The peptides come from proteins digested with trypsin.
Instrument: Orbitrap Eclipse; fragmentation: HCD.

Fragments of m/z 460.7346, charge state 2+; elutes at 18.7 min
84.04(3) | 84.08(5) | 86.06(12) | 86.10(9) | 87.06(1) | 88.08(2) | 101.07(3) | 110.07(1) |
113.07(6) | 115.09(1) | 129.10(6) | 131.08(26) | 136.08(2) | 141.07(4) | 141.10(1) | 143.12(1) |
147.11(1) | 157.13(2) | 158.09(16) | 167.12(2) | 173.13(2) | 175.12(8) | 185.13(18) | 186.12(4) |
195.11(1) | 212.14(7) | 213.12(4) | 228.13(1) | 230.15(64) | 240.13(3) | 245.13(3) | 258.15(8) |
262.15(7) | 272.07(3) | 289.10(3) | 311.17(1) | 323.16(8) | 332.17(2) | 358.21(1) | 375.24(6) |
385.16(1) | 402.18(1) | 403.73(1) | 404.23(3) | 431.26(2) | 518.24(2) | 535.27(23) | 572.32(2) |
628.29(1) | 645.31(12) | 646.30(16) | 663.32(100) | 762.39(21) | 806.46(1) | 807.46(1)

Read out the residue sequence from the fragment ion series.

With m/z 460.7346 and charge 2+, the precursor has a neutral mass of 919.455 Da.

The y series goes from the C-terminus, and its starting value is water plus a proton (19.018):
y1 175.12: +156.10 = R
y2 262.15: +87.03 = S
y3 375.24: +113.09 = L/I
y4 535.27: +160.03 = C(+57.02)
y5 663.32: +128.05 = Q
y6 762.39: +99.07 = V
Taking the last y ion from MH+ leaves 158.07 = T with the terminal +57.02

We match the spectrum to [Carbamidomethyl]-TVQC[Carbamidomethyl]LSR, calculated mass 919.455 Da. Telling L from I takes more than these masses.

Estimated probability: 0.85
Fragment assignments:
m/z 84.04: imm Q-NH3
m/z 86.10: imm L/I
m/z 101.07: imm Q
m/z 131.08: a1+
m/z 158.09: y1-NH3+
m/z 175.12: y1+
m/z 228.13: internal VQ
m/z 230.15: a2+
m/z 240.13: b2-H2O+
m/z 245.13: y2-NH3+
m/z 258.15: b2+
m/z 262.15: y2+
m/z 289.10: internal QC[Carbamidomethyl]
m/z 323.16: y5-H2O++
m/z 332.17: y5++
m/z 358.21: a3+
m/z 375.24: y3+
m/z 402.18: internal QC[Carbamidomethyl]L
m/z 518.24: y4-NH3+
m/z 535.27: y4+
m/z 645.31: y5-H2O+
m/z 646.30: y5-NH3+
m/z 663.32: y5+
m/z 762.39: y6+